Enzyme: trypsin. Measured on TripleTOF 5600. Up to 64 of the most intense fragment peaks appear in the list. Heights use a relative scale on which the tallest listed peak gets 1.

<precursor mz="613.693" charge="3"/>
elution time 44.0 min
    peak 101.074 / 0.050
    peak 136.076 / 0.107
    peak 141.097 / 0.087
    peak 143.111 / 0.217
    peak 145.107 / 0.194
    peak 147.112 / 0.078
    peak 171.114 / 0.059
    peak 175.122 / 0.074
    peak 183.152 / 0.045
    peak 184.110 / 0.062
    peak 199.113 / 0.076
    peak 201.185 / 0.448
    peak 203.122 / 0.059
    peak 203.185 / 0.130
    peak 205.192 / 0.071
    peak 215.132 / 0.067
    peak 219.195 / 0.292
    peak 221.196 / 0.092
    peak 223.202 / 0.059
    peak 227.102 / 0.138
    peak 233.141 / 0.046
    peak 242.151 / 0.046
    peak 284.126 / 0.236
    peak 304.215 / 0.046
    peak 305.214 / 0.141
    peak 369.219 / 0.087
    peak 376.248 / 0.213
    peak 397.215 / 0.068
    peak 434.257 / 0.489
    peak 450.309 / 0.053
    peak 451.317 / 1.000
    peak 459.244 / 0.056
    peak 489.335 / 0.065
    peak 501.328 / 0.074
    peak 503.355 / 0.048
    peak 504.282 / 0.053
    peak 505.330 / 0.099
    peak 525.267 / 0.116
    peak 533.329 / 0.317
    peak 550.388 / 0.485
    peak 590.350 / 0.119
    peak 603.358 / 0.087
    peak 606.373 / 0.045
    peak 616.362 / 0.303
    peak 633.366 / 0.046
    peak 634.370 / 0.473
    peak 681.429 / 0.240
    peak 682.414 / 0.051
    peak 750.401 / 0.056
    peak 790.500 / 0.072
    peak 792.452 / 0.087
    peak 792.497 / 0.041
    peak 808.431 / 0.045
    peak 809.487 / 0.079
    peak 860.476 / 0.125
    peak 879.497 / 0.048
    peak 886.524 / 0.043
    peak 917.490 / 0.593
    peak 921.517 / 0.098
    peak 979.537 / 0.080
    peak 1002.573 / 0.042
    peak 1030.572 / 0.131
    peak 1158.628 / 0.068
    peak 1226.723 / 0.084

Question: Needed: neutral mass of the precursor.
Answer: (m/z − 1.00728) × 3 = 1838.057 Da.

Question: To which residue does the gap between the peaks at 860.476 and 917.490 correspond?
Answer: The residue matching the gap of 57.014 is glycine (G), residue mass 57.021.

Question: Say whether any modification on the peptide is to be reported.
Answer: Yes. The peptide carries the following: an iTRAQ 8-plex tag on the N-terminus and an iTRAQ 8-plex tag on K11.

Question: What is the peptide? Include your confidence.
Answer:
1) [iTRAQ8plex]-EVTPEGLQMVK[iTRAQ8plex] (strong, 90%)

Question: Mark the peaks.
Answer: 451.317 -> y1 | 917.490 -> b6 | 434.257 -> b1 | 550.388 -> y2 | 634.370 -> b3 | 533.329 -> b2 | 616.362 -> b3-18 | 681.429 -> y3 | 284.126 -> int PEG | 305.214 -> cleaved tag | 227.102 -> int PE | 1030.572 -> b7 | 860.476 -> b5 | 525.267 -> int PEGLQ | 505.330 -> a2 | 792.452 -> y4-17 | 603.358 -> y8^2+ | 809.487 -> y4 | 1158.628 -> b8 | 171.114 -> int GL | 242.151 -> int LQ | 606.373 -> a3 | 1002.573 -> a7

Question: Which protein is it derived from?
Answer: Bifunctional phosphoribosylaminoimidazole carboxylase/phosphoribosylaminoimidazole succinocarboxamide synthetase (PAICS, P22234), residues 236 to 246.

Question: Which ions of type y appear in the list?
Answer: y1, y2, y3, y4 and y8.

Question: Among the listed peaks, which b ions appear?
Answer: b1, b2, b3, b5, b6, b7 and b8.